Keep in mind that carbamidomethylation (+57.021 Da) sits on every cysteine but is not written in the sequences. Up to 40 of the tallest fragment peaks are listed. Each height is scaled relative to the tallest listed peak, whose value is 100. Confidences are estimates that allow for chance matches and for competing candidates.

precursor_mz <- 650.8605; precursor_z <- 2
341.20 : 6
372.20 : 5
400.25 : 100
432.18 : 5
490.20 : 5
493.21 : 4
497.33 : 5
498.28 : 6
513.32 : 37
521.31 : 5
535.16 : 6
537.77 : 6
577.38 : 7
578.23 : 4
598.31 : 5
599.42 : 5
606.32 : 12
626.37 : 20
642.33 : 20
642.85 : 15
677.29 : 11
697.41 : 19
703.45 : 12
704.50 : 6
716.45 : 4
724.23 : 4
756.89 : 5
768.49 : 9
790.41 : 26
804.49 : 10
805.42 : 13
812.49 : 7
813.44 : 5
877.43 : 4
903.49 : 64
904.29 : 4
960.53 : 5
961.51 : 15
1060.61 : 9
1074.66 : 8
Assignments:
341.20  b3
432.18  y4
497.33  b5
598.31  b6
642.85  parent-NH3 2+
703.45  y7
704.50  y7 M+1
804.49  y8
903.49  y9
960.53  y10
Top hit: NILGVTGTLDAAR
ID confidence: confident
Mods: none
Theoretical neutral mass: 1299.7147 Da
Mass error: -6.3 ppm
Share of listed intensity explained: 26%
Backbone bonds with an ion: 5 of 12
Protein: Uncharacterized protein (AB1Y20_012243, A0AB34IP83)
Position in protein: 3309-3321
Protein's organism: Prymnesium parvum
Precursor neutral mass: 1299.706 Da

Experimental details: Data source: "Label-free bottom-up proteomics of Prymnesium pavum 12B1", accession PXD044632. The sample analysed here came from Prymnesium parvum. Digestion protease: trypsin. Which instrument and fragmentation? Orbitrap Fusion and CID. Low-resolution MS/MS; allow 0.5 m/z on fragment masses.